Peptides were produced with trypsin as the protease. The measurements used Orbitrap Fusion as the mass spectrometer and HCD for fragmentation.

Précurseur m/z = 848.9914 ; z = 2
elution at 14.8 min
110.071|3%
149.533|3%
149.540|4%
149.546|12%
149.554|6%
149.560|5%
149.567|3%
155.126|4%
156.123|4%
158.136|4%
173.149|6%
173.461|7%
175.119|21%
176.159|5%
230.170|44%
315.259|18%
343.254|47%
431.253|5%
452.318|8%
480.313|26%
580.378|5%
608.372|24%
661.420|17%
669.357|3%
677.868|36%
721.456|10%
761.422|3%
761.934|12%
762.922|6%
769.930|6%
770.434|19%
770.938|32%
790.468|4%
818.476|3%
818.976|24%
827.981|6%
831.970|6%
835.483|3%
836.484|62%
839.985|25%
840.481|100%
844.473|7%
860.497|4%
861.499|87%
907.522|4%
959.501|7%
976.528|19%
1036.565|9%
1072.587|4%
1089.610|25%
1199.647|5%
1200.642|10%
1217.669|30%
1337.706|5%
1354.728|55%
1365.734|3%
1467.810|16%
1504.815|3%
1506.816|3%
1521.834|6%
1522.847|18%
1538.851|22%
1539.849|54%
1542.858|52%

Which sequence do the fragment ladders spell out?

In neutral form, the 2+ precursor at m/z 848.9914 has a mass of 1695.968 Da.

For the y series, read from the C-terminus and start from water plus a proton (19.018):
y1 175.119: +156.101 = R
y3 661.420: +486.301 = a gap that fits E + K(+229.16) (order open)
y4 790.468: +129.048 = E
y5 861.499: +71.031 = A
y6 976.528: +115.029 = D
y7 1089.610: +113.082 = L/I
y8 1217.669: +128.059 = Q
y9 1354.728: +137.059 = H
Going from the last y ion to the whole peptide (MH+): 342.25 = L/I with the terminal +229.16

b series, reading in from the N-terminus, initial value a proton (1.007):
b1 343.254: +342.247 = L/I with the terminal +229.16
b2 480.313: +137.059 = H
b3 608.372: +128.059 = Q
b4 721.456: +113.084 = L/I
b5 836.484: +115.028 = D
b6 907.522: +71.038 = A
b7 1036.565: +129.043 = E
From the last b ion to the whole peptide (MH+ - H2O): 642.40 = a gap (residues unknown)

Together the steps give (+229.16)-LHQLDAE(486.301 Da)R, with each open stretch written as its mass. I and L are not distinguished.

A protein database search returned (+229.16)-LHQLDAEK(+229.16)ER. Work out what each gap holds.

486.301: K(+229.16)E, 486.300 by calculation
Calculated mass 1695.967 Da; observed 1695.968 Da.

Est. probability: 0.99
Fragment matches:
110.07 H immonium
175.12 y1
230.17 intact tag
315.26 a1
343.25 b1
431.25 y5++
452.32 a2
480.31 b2
580.38 a3
608.37 b3
661.42 y3
669.36 y9-NH3++
677.87 y9++
721.46 b4
761.93 b9++
790.47 y4
818.48 b5-H2O
836.48 b5
839.99 prec-H2O++
840.48 prec-NH3++
844.47 y5-NH3
861.50 y5
907.52 b6
959.50 y6-NH3
976.53 y6
1036.57 b7
1072.59 y7-NH3
1089.61 y7
1199.65 y8-H2O
1200.64 y8-NH3
1217.67 y8
1337.71 y9-NH3
1354.73 y9